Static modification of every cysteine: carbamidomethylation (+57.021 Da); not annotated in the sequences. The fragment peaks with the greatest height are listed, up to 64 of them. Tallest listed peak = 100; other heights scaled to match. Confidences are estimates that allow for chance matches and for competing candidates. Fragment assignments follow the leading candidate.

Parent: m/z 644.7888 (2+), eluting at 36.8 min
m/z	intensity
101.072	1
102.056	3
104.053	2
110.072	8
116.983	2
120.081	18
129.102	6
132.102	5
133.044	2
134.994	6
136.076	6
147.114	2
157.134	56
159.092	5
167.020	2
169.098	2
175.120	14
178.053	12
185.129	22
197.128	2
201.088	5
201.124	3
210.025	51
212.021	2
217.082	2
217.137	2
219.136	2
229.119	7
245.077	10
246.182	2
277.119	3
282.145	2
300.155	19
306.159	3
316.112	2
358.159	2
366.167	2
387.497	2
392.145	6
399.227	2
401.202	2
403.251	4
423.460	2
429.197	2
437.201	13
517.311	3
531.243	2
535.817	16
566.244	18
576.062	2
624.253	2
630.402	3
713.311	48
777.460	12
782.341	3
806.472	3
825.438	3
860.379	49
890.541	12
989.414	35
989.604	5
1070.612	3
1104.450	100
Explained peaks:
| m/z | ion |
|---|---|
| 175.120 | y1+ |
| 306.159 | y2+ |
| 437.201 | y3+ |
| 566.244 | y4+ |
| 713.311 | y5+ |
| 860.379 | y6+ |
| 989.414 | y7+ |
| 1104.450 | y8+ |
| 185.129 | b2+ |
| 300.155 | b3+ |
| 429.197 | b4+ |
| 282.145 | b3-H2O+ |
| 157.134 | a2+ |
| 401.202 | a4+ |
| 201.124 | internal LD-CO |
| 217.082 | internal DE-CO |
| 229.119 | internal LD |
| 245.077 | internal DE |
| 277.119 | internal EF |
| 358.159 | internal LDE |
| 392.145 | internal DEF |
| 102.056 | immonium E |
| 104.053 | immonium M |
| 120.081 | immonium F |
Interpretation: ALDEFFEMMR (confident, 99%)
PTMs: none; Formula: C57H85N13O17S2; Calculated monoisotopic mass: 1287.5628 Da; Bond coverage: 8 of 9; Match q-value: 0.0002; Source protein: Protein pelota homolog (ACA1_095560, L8GL32); Position in protein: 277-286; Taxon: Acanthamoeba castellanii; Neutral mass: 1287.563 Da

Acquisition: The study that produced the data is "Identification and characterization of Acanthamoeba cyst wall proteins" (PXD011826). Organism of origin: Acanthamoeba castellanii str. Neff. Sample details: strain: Neff; material: purified mature cyst walls. Peptides were generated by digestion with trypsin.